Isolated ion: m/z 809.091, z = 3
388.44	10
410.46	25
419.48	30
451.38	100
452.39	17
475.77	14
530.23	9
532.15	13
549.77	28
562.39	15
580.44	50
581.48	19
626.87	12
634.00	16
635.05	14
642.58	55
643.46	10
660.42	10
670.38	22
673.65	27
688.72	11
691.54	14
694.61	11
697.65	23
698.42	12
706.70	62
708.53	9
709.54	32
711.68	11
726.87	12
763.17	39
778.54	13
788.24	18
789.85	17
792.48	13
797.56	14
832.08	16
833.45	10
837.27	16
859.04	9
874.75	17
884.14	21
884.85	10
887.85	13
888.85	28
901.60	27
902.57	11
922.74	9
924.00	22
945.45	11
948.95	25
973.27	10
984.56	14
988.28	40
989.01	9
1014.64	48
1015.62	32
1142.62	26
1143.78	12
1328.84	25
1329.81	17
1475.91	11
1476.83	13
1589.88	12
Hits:
#1 DTELAEELLQWFLQEEK(tmtpro)	99%
Modified residues: a TMTpro tag on K17; Intensity explained: 55%; Cleavages seen: 11 of 16; Species: Homo sapiens
Annotation:
  451.38 y1
  706.70 y8++
  642.58 y7++
  580.44 y2
  1014.64 b9
  988.28 b16++
  763.17 y9++
  709.54 y3
  1015.62 b9 isotope
  419.48 y4++
  901.60 b8
  1142.62 b10
  1328.84 b11
  697.65 y8-H2O++
  884.14 y11++
  581.48 y2 isotope
  1329.81 b11 isotope
  452.39 y1 isotope
  562.39 y2-H2O
  1143.78 b10 isotope
  902.57 b8 isotope
  1475.91 b12
  530.23 b5
  859.04 b14++

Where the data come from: The analysed material came from Homo sapiens. Sample conditions: strain: Ramos; material: cells. The protease used was trypsin. Note that fragmentation was by CID. Expect fragment mass errors of up to 0.5 m/z.